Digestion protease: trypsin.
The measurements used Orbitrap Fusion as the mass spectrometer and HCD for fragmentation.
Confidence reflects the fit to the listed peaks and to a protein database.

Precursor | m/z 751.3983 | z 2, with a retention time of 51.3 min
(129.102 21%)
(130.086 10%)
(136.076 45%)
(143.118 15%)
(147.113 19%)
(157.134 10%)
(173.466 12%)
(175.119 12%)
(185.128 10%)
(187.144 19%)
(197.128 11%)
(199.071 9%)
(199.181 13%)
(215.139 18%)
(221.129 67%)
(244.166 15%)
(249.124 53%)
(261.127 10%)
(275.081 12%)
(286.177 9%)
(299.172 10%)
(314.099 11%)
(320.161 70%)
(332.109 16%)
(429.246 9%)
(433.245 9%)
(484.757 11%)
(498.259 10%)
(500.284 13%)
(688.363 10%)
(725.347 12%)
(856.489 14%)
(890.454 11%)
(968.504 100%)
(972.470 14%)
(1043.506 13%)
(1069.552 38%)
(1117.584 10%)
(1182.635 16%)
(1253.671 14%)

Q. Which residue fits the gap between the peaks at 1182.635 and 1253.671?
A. The step is 71.036; alanine (A) has residue mass 71.037 and matches it.

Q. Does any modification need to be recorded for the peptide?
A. Nope.

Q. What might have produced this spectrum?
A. TFALTPEEIANAPK
Certainty: confident, 99%

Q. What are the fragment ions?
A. 147.113 y1; 244.166 y2; 429.246 y4; 500.284 y5; 968.504 y9; 484.757 y9^2+; 1069.552 y10; 1182.635 y11; 1253.671 y12; 249.124 b2; 320.161 b3; 433.245 b4; 129.102 y1-18; 130.086 y1-17; 221.129 a2; 157.134 int(AL-28); 185.128 int(AL); 187.144 int(LT-28); 197.128 int(LT-18); 215.139 int(LT); 286.177 int(ALT); 299.172 int(IAN)

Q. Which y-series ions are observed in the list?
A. y1, y2, y4, y5, y9, y10, y11 and y12.

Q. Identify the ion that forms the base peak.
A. m/z 968.504 represents y9, namely the last 9 residues (PEEIANAPK), charge 1+.